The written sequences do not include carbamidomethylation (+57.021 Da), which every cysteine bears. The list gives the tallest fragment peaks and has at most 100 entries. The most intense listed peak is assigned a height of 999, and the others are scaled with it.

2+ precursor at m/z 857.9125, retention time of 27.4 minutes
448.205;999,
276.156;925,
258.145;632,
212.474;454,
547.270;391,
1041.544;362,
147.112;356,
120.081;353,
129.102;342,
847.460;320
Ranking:
1. FNGGNNAGHTVVVGDEK: very likely
PTMs: none
Precursor mass error: +2.0 ppm
Intensity explained: 78%
Bond coverage: 4 of 16
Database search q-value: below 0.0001
Assigned peaks: 448.21 y4, 276.16 y2, 258.15 y2-H2O, 547.27 y5, 147.11 y1, 120.08 immonium F, 129.10 y1-H2O

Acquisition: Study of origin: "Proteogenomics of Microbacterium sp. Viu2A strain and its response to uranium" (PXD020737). The biological source of the sample is Microbacterium sp. Conditions of this sample: strain: Viu2A. Digest: trypsin. The instrument was Q Exactive HF.